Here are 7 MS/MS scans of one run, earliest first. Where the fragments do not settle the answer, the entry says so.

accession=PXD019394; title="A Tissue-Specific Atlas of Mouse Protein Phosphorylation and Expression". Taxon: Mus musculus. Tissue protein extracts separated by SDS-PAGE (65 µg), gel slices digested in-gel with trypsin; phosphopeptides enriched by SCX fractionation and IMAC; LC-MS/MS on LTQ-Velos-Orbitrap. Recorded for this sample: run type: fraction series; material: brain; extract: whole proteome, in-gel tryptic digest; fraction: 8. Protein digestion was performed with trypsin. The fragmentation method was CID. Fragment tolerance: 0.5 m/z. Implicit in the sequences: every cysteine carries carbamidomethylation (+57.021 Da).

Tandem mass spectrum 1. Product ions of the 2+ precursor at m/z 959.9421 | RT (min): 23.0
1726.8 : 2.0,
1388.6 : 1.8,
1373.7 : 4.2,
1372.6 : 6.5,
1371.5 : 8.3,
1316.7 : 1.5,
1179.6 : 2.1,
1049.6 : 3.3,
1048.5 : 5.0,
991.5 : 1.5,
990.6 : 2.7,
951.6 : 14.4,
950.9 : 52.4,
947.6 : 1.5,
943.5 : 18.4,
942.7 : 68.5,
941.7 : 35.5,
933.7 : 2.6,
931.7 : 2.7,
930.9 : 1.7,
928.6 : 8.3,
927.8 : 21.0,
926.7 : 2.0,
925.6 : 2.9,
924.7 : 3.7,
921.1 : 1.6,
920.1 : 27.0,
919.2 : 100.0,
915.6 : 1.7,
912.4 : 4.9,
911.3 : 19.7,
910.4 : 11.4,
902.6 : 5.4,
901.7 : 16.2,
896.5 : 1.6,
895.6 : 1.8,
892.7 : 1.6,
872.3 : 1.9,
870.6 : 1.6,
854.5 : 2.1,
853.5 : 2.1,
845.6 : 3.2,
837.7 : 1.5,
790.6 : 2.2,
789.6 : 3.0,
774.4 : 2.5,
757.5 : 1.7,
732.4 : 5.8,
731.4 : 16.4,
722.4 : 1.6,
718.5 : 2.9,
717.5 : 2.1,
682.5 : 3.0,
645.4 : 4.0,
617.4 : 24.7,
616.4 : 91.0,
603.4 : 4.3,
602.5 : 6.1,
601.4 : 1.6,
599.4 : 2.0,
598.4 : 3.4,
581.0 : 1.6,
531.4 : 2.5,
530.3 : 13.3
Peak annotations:
- 950.9: parent-18^2
- 911.3: y7
- 530.3: y4
- 1371.5: b11-17
- 1372.6: b11-17 M+1
- 602.5: b5
- 1048.5: y8
- 912.4: y7 M+1
- 645.4: y5
- 1049.6: y8 M+1
- 789.6: y12^2
- 990.6: b8-17
- 531.4: y4 M+1
- 774.4: y6
- 853.5: b7-17
- 1179.6: y9
- 1726.8: b14-17
- 1388.6: b11
- 722.4: b6-17
- 991.5: b8-17 M+1
Best candidate: QLVM(ox)NHMHHEDQQVR with an M+1 precursor, 95%
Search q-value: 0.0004
From protein: V-type proton ATPase subunit H (Atp6v1h, Q8BVE3)
Protein's organism: Mus musculus
Neutral mass: 1917.870 Da (M+1 peak)

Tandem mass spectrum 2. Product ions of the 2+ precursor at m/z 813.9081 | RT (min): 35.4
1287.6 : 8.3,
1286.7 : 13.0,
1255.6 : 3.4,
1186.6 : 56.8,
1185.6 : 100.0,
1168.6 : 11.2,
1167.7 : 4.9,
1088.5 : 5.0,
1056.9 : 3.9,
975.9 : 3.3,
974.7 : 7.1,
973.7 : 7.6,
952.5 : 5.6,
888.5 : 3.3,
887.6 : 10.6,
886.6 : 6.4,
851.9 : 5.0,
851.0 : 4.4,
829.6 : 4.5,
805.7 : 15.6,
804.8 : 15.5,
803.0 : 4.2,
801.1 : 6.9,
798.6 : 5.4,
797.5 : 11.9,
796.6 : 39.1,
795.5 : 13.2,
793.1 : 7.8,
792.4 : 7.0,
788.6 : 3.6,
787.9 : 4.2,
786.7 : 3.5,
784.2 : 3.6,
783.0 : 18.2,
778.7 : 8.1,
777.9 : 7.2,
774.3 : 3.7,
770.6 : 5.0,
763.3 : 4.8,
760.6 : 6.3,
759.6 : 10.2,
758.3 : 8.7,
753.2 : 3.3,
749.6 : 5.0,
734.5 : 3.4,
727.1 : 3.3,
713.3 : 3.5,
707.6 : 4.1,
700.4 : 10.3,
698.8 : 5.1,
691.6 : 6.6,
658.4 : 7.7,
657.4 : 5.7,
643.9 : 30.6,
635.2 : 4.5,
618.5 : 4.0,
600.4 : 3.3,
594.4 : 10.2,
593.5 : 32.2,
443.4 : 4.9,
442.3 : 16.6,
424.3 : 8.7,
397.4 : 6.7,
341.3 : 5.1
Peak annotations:
- 1185.6: y13
- 1186.6: y13 M+1
- 593.5: y13^2
- 643.9: y14^2
- 442.3: b4
- 804.8: parent-18^2
- 1286.7: y14
- 1168.6: y13-17
- 700.4: y15^2
- 424.3: b4-18
- 758.3: y8
- 1287.6: y14 M+1
- 886.6: y10
- 657.4: y7
- 952.5: b10-18
- 341.3: b3
- 1088.5: y12
- 1167.7: y13-18
- 443.4: b4 M+1
- 1255.6: b13
- 600.4: y6
Best candidate: LNITPN(deam)SGATGNNAGPK, 85%
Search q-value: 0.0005
From protein: Protein NDRG1 (Ndrg1, Q62433)
Protein's organism: Mus musculus
Neutral mass: 1625.802 Da

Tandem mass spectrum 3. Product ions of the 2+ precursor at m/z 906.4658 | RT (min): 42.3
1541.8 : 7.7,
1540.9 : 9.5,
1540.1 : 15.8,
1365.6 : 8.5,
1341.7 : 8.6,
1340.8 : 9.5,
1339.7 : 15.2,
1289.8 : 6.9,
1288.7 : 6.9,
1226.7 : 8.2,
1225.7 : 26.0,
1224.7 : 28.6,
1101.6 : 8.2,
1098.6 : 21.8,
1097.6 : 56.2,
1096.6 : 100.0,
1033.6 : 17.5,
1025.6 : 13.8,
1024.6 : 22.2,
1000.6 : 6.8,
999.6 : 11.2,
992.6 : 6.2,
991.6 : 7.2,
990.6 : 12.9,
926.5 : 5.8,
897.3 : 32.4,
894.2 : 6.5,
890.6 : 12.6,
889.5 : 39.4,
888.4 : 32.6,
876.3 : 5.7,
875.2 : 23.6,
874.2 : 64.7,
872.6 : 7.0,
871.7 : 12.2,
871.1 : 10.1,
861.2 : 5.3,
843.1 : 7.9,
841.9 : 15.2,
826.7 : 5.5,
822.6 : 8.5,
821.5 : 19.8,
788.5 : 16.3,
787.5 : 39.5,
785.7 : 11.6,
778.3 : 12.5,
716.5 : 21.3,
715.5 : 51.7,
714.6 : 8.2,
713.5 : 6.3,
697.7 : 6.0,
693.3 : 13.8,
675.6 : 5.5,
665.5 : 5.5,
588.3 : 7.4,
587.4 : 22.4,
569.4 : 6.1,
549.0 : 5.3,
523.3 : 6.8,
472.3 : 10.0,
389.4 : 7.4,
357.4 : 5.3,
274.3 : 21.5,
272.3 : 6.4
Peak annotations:
- 1096.6: y9
- 1097.6: y9 M+1
- 715.5: b6
- 787.5: y6
- 897.3: parent-18^2
- 1224.7: y10
- 1225.7: y10 M+1
- 587.4: b5
- 1024.6: b9
- 716.5: b6 M+1
- 788.5: y6 M+1
- 1339.7: y11
- 1025.6: b9 M+1
- 785.7: y13^2
- 999.6: y8
- 472.3: b4
- 1340.8: y11 M+1
- 588.3: b5 M+1
- 1000.6: y8 M+1
- 272.3: y2
- 569.4: b5-18
- 357.4: b3
- 549.0: y9^2
Best candidate: KLDDDKPPDICLEPR with an M+1 precursor, 90%
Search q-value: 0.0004
From protein: PHD finger protein 24 (Phf24, Q80TL4)
Protein's organism: Mus musculus
Neutral mass: 1810.917 Da (M+1 peak)

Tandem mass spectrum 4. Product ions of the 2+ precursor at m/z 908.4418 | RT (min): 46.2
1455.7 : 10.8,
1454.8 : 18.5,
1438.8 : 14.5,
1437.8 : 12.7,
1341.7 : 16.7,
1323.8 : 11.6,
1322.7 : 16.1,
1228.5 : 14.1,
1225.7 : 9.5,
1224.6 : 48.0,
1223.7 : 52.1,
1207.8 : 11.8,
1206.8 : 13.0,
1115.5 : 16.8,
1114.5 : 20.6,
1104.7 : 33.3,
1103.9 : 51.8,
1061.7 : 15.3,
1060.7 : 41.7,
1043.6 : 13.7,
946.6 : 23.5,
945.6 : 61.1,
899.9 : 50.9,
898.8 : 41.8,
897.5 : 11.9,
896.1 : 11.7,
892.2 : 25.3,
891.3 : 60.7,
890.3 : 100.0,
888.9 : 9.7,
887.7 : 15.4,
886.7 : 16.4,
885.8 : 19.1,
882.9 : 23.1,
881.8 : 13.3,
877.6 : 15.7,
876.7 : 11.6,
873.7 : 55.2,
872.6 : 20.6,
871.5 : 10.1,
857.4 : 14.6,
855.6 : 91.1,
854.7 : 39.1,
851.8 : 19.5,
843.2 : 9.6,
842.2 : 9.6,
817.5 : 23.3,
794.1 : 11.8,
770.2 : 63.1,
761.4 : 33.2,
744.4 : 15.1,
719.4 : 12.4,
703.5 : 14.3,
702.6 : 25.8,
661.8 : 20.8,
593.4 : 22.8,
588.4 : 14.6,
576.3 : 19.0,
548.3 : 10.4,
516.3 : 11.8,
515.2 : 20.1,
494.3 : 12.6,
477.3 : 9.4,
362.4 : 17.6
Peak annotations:
- 770.2: y13^2
- 945.6: y8
- 1223.7: y10
- 899.9: parent-18^2
- 1224.6: y10 M+1
- 1060.7: y9
- 702.6: y6
- 946.6: y8 M+1
- 817.5: y7
- 593.4: b5
- 1114.5: b9
- 851.8: y14^2
- 576.3: b5-17
- 1454.8: b12
- 362.4: y3
- 1115.5: b9 M+1
- 1341.7: b11
- 1322.7: y11
- 1061.7: y9 M+1
- 588.4: y5
- 703.5: y6 M+1
- 1228.5: b10
- 1043.6: y9-17
- 1437.8: y12
- 494.3: b4
- 1323.8: y11 M+1
- 1455.7: b12 M+1
- 871.5: b7
- 477.3: b4-17
Best candidate: NYTDVYDKN(deam)NLLTNK, 70%; else NYTDVYDKNN(deam)LLTNK, 30%
From protein: Guanine deaminase (Gda, Q9R111)
Protein's organism: Mus musculus
Neutral mass: 1814.869 Da

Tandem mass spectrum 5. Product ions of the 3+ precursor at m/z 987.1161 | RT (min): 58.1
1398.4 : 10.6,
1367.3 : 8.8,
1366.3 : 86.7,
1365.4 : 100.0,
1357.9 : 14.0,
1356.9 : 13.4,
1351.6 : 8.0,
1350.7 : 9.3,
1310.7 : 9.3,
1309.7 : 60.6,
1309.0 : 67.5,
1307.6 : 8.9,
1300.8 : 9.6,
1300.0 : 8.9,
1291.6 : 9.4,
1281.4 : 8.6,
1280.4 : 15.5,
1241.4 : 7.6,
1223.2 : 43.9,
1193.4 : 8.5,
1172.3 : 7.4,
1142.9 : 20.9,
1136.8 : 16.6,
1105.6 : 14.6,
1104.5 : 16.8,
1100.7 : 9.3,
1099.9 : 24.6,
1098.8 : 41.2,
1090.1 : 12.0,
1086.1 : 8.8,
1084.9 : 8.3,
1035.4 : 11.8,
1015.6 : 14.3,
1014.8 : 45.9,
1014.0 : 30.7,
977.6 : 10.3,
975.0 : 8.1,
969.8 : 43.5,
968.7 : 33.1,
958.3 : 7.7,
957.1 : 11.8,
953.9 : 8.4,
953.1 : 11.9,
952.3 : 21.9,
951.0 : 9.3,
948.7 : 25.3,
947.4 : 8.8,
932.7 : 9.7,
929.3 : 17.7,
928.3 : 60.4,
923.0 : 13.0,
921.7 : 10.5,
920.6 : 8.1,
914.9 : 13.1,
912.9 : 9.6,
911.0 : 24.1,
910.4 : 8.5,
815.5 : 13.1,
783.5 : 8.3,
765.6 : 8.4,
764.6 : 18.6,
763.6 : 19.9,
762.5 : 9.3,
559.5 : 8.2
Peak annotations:
- 1365.4: y25^2
- 1309.0: y24^2
- 928.3: y16^2
- 1014.8: y18^2
- 1223.2: y22^2
- 763.6: y6
- 1104.5: b11
- 1105.6: b11 M+1
- 1357.9: y12
- 1398.4: b26-18^2
- 932.7: b9 or y8-17
- 1300.8: y11
- 762.5: b7
- 1350.7: b25^2
Best candidate: TQLGDCSGIGDPTHYGYSTGQ(deam)PCVFIK, 15%; else TQLGDCSGIGDPTHYGYSTGQPCVFIK with an M+1 precursor, 10%
Neutral mass: 2958.326 Da

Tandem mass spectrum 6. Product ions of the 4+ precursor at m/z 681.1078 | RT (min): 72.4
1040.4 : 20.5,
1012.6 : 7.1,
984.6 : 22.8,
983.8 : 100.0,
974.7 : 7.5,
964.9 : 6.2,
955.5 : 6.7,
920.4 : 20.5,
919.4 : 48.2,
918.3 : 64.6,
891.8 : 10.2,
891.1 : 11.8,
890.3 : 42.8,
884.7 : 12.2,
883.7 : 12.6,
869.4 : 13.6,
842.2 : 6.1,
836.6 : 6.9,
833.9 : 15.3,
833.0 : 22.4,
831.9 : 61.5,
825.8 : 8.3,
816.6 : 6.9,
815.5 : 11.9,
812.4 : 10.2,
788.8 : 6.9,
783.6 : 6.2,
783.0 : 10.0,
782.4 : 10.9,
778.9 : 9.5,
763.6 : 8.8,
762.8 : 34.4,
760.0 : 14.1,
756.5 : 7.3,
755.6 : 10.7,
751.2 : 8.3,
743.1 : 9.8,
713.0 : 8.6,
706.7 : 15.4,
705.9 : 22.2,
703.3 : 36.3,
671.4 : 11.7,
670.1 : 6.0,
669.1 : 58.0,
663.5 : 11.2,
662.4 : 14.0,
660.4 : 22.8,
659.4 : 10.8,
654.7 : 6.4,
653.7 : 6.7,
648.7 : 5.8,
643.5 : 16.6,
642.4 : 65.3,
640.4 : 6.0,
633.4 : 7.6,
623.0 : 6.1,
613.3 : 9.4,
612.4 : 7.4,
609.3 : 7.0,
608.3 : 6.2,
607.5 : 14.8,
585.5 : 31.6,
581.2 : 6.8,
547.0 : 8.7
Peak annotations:
- 983.8: b16^2
- 642.4: y6
- 918.3: b15^2
- 831.9: y21^3
- 585.5: y5
- 1040.4: b17^2
- 643.5: y6 M+1
- 869.4: y22^3 or y8-17
- 755.6: y7
- 547.0: b9^2
- 751.2: y13^2
Best candidate: DIEIIHEELQLKDEEMIGPILDK with an M+1 precursor, 90%; else DIEIIHEELQ(deam)LKDEEMIGPILDK, 5%
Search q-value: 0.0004
From protein: Obg-like ATPase 1 (Ola1, Q9CZ30)
Protein's organism: Mus musculus
Neutral mass: 2720.402 Da (M+1 peak)

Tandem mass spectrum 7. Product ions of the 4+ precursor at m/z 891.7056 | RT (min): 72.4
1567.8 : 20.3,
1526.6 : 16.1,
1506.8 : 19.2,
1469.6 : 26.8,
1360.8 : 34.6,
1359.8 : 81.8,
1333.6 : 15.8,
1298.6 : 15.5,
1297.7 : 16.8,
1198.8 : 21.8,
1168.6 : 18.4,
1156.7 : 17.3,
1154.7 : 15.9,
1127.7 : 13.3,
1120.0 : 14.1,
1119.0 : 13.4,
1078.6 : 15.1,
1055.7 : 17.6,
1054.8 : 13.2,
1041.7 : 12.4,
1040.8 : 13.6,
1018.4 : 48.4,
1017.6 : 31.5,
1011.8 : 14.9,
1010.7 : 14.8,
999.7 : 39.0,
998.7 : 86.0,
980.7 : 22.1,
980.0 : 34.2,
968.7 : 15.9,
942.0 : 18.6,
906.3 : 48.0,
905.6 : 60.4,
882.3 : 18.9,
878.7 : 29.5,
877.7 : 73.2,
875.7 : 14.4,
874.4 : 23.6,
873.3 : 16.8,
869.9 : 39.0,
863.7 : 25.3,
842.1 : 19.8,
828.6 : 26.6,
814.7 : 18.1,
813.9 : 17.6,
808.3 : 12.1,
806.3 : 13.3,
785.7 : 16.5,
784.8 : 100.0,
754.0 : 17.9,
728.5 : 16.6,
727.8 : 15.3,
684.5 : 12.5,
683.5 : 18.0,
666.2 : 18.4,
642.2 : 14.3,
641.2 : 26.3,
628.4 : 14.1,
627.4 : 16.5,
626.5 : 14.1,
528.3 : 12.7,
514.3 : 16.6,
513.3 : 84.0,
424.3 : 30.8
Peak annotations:
- 998.7: y19^2
- 513.3: y5
- 877.7: b16^2
- 905.6: y18^2
- 1018.4: b19-18^2
- 869.9: y24^3
- 1469.6: b28^2
- 1567.8: b15 or y29^2
- 942.0: y26^3
- 683.5: y7
- 1297.7: b24^2
- 514.3: y5 M+1
- 627.4: b7
- 1154.7: y12 or y33^3
- 626.5: y6
- 1119.0: y21^2
- 528.3: b6
Best candidate: TAGAQVVLTDQELQLWPSDLDKPSASEGLPPGSR with an M+1 precursor, 85%
From protein: 2',3'-cyclic-nucleotide 3'-phosphodiesterase (Cnp, P16330)
Protein's organism: Mus musculus
Neutral mass: 3562.793 Da (M+1 peak)